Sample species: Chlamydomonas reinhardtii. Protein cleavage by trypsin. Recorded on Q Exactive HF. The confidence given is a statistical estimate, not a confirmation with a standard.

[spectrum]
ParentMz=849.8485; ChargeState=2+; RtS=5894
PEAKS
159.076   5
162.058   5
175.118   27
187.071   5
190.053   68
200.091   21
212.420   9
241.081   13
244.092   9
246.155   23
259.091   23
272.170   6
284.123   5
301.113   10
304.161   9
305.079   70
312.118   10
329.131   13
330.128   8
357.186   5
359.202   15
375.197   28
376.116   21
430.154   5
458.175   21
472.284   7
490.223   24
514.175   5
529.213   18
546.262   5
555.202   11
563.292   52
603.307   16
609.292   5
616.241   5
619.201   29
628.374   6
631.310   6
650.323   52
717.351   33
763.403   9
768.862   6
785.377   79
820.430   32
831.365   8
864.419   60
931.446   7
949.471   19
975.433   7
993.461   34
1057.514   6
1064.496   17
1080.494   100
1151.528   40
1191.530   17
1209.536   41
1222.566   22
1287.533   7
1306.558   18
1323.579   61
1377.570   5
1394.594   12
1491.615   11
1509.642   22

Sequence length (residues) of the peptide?
Residue count: 14.

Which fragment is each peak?
m/z 175.118: y1 +R
m/z 246.155: y2 +A
m/z 375.197: y3 +E
m/z 490.223: y4 +D
m/z 603.307: y5 +L
m/z 717.351: y6 +N
m/z 864.419: y7 +F
m/z 993.461: y8 +E
m/z 1080.494: y9 +S
m/z 1209.536: y10 +E
m/z 1323.579: y11 +N
m/z 1509.642: y13 +DA
m/z 190.053: b1 +[Acetyl]-M[Oxidation]
m/z 305.079: b2 +D
m/z 376.116: b3 +A
m/z 619.201: b5 +NE
m/z 357.186: y3-H2O
m/z 1191.530: y10-H2O
m/z 1306.558: y11-NH3
m/z 241.081: b2-CH4SO
m/z 312.118: b3-CH4SO
m/z 555.202: b5-CH4SO
m/z 162.058: a1
m/z 159.076: int(DA-CO)
m/z 187.071: int(DA)
m/z 244.092: int(NE)
m/z 301.113: int(DAN)
m/z 430.154: int(DANE)

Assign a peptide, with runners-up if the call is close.
[Acetyl]-M[Oxidation]DANESEFNLDEAR
Certainty: near certain

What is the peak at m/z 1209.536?
The ion y10 accounts for m/z 1209.536: the last 10 residues (ESEFNLDEAR), charge 1+.

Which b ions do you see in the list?
b1, b2, b3 and b5.

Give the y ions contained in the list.
y1, y2, y3, y4, y5, y6, y7, y8, y9, y10, y11 and y13.